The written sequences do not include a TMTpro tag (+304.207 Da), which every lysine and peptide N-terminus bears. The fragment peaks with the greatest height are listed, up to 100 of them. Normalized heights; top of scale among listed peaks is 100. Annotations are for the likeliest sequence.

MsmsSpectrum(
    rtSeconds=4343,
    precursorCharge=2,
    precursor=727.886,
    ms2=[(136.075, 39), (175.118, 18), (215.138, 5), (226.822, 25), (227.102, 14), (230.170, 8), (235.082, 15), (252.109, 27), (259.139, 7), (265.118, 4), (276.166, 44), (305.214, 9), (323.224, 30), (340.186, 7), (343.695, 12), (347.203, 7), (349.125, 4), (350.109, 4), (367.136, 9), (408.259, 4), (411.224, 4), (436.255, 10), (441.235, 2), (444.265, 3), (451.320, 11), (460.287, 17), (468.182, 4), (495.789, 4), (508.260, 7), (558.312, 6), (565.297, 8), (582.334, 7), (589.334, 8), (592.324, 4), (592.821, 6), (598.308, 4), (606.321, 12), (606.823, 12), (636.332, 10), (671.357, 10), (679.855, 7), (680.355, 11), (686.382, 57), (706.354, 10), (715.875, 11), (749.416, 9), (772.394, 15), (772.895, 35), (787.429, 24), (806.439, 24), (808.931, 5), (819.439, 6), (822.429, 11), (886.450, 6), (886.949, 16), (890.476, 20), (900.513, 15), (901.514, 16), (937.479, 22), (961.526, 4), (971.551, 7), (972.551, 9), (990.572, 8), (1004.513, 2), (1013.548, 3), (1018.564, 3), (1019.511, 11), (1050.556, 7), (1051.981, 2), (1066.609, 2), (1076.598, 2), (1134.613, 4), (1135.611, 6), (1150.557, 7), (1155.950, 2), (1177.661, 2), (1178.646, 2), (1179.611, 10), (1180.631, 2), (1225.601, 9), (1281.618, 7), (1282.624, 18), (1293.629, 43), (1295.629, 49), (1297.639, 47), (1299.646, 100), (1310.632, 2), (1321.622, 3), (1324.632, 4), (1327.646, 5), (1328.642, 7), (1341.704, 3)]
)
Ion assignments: {"175.118": "y1", "276.166": "y2", "706.354": "y6", "819.439": "y7", "890.476": "y8", "1019.511": "y9", "436.255": "b1", "565.297": "b2", "636.332": "b3", "749.416": "b4", "806.439": "b5", "937.479": "b6", "1050.556": "b7", "1179.611": "b8", "259.139": "y2-NH3", "408.259": "a1", "305.214": "intact tag"}
Best match: MEALGMIETR
Estimated probability: 99%
Modifications: only the fixed ones
Elemental formula: C55[13C]7H108N14[15N]2O19S2
Calculated mass: 1453.7594 Da
Share of listed intensity explained: 20%
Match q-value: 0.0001
Order taken from the database: none

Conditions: Enzymatic digestion was performed using trypsin. The mass spectrometer used for acquisition was Orbitrap Fusion Lumos.